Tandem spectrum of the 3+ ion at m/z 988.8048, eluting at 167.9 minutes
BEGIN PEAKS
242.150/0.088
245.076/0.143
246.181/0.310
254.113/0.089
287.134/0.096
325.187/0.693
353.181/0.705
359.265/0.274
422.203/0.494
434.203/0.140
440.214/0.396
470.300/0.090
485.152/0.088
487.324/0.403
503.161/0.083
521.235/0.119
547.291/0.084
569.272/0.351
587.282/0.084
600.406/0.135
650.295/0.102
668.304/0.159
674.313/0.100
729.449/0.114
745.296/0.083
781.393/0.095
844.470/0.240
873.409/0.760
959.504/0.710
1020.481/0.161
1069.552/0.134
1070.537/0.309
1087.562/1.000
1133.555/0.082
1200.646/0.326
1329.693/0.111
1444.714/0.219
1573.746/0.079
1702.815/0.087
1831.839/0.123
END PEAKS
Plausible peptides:
1. [Gln->pyro-Glu]-QAAVSFSQAFIEEEDEIQDDEIQIVK [firm]
Formula: C130H198N30O49; Intensity explained: 92%; Bonds covered: 20 of 25; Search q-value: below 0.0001; Protein match: Ribosome hibernation promoting factor (raiA, A0A3E2V4D5); Protein positions: 97-122; Organism: Enterocloster citroniae
Fragment assignments: 242.150 is int IQ; 245.076 is int ED; 246.181 is y2; 254.113 is b3; 287.134 is int SQA; 325.187 is a4; 353.181 is b4; 359.265 is y3; 422.203 is b5-H2O; 434.203 is int FSQA; 440.214 is b5; 470.300 is y4-NH3; 487.324 is y4; 503.161 is int EEED; 569.272 is b6-H2O; 587.282 is b6; 600.406 is y5; 674.313 is b7; 729.449 is y6; 844.470 is y7; 873.409 is b9; 959.504 is y8; 1020.481 is b10; 1069.552 is y9-H2O; 1070.537 is y9-NH3; 1087.562 is y9; 1133.555 is b11; 1200.646 is y10; 1329.693 is y11; 1444.714 is y12; 1573.746 is y13; 1831.839 is y15

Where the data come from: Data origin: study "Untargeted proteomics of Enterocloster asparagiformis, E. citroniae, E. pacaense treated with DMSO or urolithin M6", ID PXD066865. Sample details: material: cell lysate; treatment: vehicle (DMSO); time: 4 h. Protein digestion was performed with trypsin. Analysis was carried out on Orbitrap Fusion.